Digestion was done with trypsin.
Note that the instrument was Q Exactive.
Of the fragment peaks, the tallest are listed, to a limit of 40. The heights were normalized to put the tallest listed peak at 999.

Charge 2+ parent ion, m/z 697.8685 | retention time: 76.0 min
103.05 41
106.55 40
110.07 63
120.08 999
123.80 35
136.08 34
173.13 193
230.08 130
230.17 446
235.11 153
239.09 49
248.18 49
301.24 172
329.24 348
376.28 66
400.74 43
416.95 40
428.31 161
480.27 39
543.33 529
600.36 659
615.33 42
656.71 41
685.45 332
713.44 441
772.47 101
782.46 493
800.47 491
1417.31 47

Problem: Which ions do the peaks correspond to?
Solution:
120.08	immonium F
230.08	internal ND
230.17	cleaved tag
235.11	y2-H2O
301.24	a1
329.24	b1
428.31	b2
543.33	b3
600.36	b4
685.45	a5
713.44	b5
772.47	a6
782.46	b6-H2O
800.47	b6

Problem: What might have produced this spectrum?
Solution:
- [+229.1629]-VVDGLSINDFS (0.99)

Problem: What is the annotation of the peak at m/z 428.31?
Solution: At m/z 428.31 the ion is b2, which denotes the first 2 residues (VV), charge 1+.

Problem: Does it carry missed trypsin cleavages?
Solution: Missed sites: 0.

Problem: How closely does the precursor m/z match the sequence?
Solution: Computed m/z 697.8719, giving -4.8 ppm error.

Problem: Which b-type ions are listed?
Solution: b1, b2, b3, b4, b5 and b6.